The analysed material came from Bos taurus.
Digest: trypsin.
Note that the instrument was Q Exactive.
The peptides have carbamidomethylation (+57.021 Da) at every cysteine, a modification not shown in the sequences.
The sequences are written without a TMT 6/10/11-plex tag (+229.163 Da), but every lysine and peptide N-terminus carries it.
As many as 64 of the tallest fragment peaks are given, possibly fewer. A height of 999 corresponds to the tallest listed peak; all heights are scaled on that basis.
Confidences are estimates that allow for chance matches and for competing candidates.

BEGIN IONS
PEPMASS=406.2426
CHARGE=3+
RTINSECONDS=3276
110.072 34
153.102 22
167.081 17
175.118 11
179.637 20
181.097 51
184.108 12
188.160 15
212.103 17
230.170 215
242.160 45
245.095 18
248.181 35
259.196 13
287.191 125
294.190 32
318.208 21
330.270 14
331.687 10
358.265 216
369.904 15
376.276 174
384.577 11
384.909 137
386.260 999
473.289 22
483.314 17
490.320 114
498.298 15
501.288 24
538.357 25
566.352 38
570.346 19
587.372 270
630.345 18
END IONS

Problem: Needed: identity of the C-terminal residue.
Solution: K (lysine).

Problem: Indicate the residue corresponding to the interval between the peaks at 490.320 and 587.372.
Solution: A gap of 97.052 fits proline (P), residue mass 97.053.

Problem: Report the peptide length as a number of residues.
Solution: 7 residues.

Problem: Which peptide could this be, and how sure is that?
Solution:
* GVPM[Oxidation]PNK (prob. 99%)

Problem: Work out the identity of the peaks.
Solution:
376.28: y1
490.32: y2
587.37: y3
294.19: y3^2
287.19: b1
386.26: b2
483.31: b3
630.35: b4
473.29: y2-NH3
570.35: y3-NH3
566.35: b4-CH4SO
259.20: a1
358.27: a2
384.91: precursor-CH4SO^3
184.11: internal PN-CO
212.10: internal PN
245.10: internal PM[Oxidation]
230.17: intact tag

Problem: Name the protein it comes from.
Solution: Alpha-2-macroglobulin (A2M, Q7SIH1), residues 376 to 382.

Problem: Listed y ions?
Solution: y1, y2 and y3.

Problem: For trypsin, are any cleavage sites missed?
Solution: There are none.